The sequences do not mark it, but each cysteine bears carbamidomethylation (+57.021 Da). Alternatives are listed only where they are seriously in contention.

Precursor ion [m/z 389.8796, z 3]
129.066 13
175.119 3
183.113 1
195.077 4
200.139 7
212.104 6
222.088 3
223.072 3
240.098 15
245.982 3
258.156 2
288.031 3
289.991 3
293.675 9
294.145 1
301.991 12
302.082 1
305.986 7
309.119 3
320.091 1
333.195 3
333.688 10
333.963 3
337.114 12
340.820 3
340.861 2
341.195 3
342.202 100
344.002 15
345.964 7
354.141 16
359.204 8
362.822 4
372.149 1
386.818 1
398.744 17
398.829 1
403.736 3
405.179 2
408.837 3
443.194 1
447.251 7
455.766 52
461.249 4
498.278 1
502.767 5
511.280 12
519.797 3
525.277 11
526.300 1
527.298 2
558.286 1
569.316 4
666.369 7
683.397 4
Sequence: EQNLPARPSR (confident, 99%)
Chemical formula: C48H82N18O16; Source protein: E3 ubiquitin-protein ligase Praja-1 (PJA1, Q8NG27); Residues: 226-235; Species: Homo sapiens; Neutral mass: 1166.617 Da; Order taken from the database: P8-S9
Marked peaks: y6++ 342.202 | y8++ 455.766 | y7++ 398.744 | b3-H2O+ 354.141 | b2-H2O+ 240.098 | y9-NH3++ 511.280 | y6-NH3++ 333.688 | y5++ 293.675 | y3+ 359.204 | y8-NH3++ 447.251 | y6-NH3+ 666.369 | y5-NH3+ 569.316 | y6+ 683.397 | y1+ 175.119 | y9++ 519.797 | y6-H2O++ 333.195 | y3-H2O+ 341.195 | y4++ 258.156 | y4-NH3+ 498.278 | b3+ 372.149

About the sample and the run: The material is from Homo sapiens. Proteins were proteolysed with trypsin. Method used for fragmentation: HCD.